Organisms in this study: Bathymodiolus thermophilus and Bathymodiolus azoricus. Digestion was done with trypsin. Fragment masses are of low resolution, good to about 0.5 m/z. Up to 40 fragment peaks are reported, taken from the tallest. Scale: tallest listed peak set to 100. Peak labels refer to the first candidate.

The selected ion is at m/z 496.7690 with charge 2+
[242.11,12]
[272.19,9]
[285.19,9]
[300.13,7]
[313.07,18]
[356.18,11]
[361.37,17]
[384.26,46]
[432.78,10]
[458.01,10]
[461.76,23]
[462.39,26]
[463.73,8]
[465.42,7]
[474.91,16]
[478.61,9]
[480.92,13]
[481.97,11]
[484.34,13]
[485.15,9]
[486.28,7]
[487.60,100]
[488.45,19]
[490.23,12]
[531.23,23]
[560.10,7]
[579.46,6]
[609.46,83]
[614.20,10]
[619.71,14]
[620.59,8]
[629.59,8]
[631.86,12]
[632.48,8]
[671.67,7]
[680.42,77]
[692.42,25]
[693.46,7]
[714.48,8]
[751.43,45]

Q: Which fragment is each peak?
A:
ion	m/z
p-H2O^2	487.60
y4	609.46
y5	680.42
b5	384.26
y6	751.43
y3	462.39
b6	531.23
b4	313.07
y2	361.37
b3	242.11
y7^2	432.78
b7	632.48

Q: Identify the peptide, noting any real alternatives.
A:
1. AGLAAFTWR (almost certain, 99%)